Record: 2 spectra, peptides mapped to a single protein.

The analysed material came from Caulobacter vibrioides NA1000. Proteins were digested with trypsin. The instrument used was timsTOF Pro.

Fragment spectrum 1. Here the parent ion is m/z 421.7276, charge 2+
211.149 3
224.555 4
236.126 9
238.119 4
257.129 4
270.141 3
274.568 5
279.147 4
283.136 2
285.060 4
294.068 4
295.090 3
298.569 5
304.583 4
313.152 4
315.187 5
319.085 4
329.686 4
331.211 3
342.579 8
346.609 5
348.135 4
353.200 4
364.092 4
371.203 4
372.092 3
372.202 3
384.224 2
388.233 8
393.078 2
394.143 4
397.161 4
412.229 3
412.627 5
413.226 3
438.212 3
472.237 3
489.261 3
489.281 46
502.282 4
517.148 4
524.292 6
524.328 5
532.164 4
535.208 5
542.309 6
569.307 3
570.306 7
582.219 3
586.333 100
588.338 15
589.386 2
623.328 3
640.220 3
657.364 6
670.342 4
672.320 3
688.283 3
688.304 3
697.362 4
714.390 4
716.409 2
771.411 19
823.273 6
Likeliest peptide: AGGAPTGGVR 99%
Assigned peaks:
211.149 3 none
224.555 4 none
236.126 9 none
238.119 4 none
257.129 4 b4+
270.141 3 none
274.568 5 none
279.147 4 none
283.136 2 none
285.060 4 none
294.068 4 none
295.090 3 none
298.569 5 none
304.583 4 none
313.152 4 int PTGG
315.187 5 none
319.085 4 none
329.686 4 none
331.211 3 y3+
342.579 8 none
346.609 5 none
348.135 4 none
353.200 4 none
364.092 4 none
371.203 4 y4-NH3+
372.092 3 none
372.202 3 none
384.224 2 none
388.233 8 y4+
393.078 2 none
394.143 4 none
397.161 4 none
412.229 3 none
412.627 5 none
413.226 3 none
438.212 3 none
472.237 3 none
489.261 3 none
489.281 46 y5+
502.282 4 none
517.148 4 none
524.292 6 none
524.328 5 none
532.164 4 none
535.208 5 none
542.309 6 none
569.307 3 y6-NH3+
570.306 7 none
582.219 3 none
586.333 100 y6+
588.338 15 none
589.386 2 none
623.328 3 none
640.220 3 none
657.364 6 y7+
670.342 4 none
672.320 3 none
688.283 3 none
688.304 3 none
697.362 4 y8-NH3+
714.390 4 y8+
716.409 2 none
771.411 19 y9+
823.273 6 none

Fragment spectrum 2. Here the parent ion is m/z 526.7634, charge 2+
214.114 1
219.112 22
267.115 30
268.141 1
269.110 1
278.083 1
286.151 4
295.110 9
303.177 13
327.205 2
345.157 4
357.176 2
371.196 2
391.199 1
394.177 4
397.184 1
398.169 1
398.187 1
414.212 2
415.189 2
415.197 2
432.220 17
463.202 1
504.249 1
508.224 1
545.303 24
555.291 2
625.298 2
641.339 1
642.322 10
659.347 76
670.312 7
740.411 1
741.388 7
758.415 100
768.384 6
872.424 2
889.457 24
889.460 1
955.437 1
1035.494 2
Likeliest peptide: YMVNLEQR 99%
Assigned peaks:
214.114 1 none
219.112 22 none
267.115 30 a2+
268.141 1 none
269.110 1 none
278.083 1 none
286.151 4 y2-NH3+
295.110 9 b2+
303.177 13 y2+
327.205 2 int VNL
345.157 4 int MVN
357.176 2 int NLE
371.196 2 y6-NH3++
391.199 1 none
394.177 4 b3+
397.184 1 none
398.169 1 none
398.187 1 none
414.212 2 y3-H2O+
415.189 2 none
415.197 2 y3-NH3+
432.220 17 y3+
463.202 1 none
504.249 1 none
508.224 1 b4+
545.303 24 y4+
555.291 2 none
625.298 2 none
641.339 1 y5-H2O+
642.322 10 y5-NH3+
659.347 76 y5+
670.312 7 none
740.411 1 y6-H2O+
741.388 7 y6-NH3+
758.415 100 y6+
768.384 6 none
872.424 2 y7-NH3+
889.457 24 y7+
889.460 1 none
955.437 1 none
1035.494 2 none

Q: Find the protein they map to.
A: NAD-specific glutamate dehydrogenase GdhZ (gdhZ, A0A0H3C571).